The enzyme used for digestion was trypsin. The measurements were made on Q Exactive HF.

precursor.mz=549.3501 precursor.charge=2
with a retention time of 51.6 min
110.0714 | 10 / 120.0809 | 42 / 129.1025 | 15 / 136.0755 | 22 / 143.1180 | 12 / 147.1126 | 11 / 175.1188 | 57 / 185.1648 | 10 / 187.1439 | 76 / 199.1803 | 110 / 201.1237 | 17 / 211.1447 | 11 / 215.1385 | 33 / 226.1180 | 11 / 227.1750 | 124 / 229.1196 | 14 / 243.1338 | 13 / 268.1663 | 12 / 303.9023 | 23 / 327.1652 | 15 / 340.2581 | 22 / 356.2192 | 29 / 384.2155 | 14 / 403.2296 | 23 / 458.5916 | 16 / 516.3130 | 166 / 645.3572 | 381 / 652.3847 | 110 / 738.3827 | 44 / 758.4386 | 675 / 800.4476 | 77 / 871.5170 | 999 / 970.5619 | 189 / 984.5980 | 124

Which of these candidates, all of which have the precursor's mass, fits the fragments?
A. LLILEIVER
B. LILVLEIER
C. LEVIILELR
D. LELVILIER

LLILEIVER, choice A. Ion types: b and y; matched: 9 for A, 6 for B, 3 for C and 4 for D.

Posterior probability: 99%
What each peak is: 175.1188 y1, 199.1803 a2, 201.1237 VE-CO internal, 215.1385 LE-CO internal, 227.1750 b2, 229.1196 VE internal, 243.1338 LE internal, 340.2581 b3, 356.2192 ILE internal, 403.2296 y3, 516.3130 y4, 645.3572 y5, 758.4386 y6, 871.5170 y7, 984.5980 y8